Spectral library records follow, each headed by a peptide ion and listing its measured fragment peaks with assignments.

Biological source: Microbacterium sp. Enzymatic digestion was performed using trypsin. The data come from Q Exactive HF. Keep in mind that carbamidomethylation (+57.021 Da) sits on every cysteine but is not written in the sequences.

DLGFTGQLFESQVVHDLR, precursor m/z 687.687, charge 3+
156.103/42
175.120/48 (y1+)
177.102/48 (GF-CO internal)
183.113/50
186.088/118 (GQ internal)
201.124/1000 (a2+)
205.098/57 (GF internal)
229.120/204 (b2+)
286.139/230 (b3+)
287.134/49 (TGQ internal)
288.134/33
288.203/336 (y2+)
302.527/67
403.234/59 (y3+)
540.294/139 (y4+)
590.319/42
639.362/65 (y5+)
738.431/52 (y6+)
953.519/142 (y8+)
1082.557/57 (y9+)
1229.626/221 (y10+)
1342.707/117 (y11+)
Confidence in the match: confident, 99%

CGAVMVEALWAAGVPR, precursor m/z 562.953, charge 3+
117.058/20
120.081/66
129.103/24
130.065/207
132.081/135
133.043/23 (a1+)
136.076/18
142.065/19
158.094/25 (y1-NH3+)
159.092/1000 (W immonium)
170.060/27
170.970/19
175.120/65 (y1+)
187.087/33
218.060/36 (b2+)
245.126/21
255.144/156 (y2-NH3+)
258.123/25 (WA internal)
263.139/25
272.173/143 (y2+)
289.096/144 (b3+)
360.161/24 (MVE internal)
388.168/36 (b4+)
428.259/216 (y4+)
485.251/22
499.299/321 (y5+)
519.207/65 (b5+)
570.334/325 (y6+)
618.275/37 (b6+)
747.324/32 (b7+)
756.412/173 (y7+)
818.359/92 (b8+)
931.442/28 (b9+)
Confidence in the match: confident, 99%

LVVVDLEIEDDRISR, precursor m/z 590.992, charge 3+
136.076/69
171.149/268 (VV-CO internal)
172.116/35
175.119/151 (y1+)
183.149/36
185.146/35
185.165/1000 (a2+)
199.144/108 (VV internal)
201.124/75 (IS internal)
204.133/18
213.160/573 (b2+)
215.140/20 (LE-CO internal)
217.137/71
229.118/35 (DL internal)
243.133/31 (LE internal)
262.151/23 (y2+)
312.228/107 (b3+)
314.168/104
358.161/31 (DLE internal)
375.238/22 (y3+)
531.339/97 (y4+)
623.328/27 (y10++)
646.361/37 (y5+)
680.847/21 (y11++)
730.384/30 (y12++)
758.414/25
779.910/64 (y13++)
873.406/55 (y7-NH3+)
986.487/23 (y8-NH3+)
1003.519/22 (y8+)
Confidence in the match: confident, 99%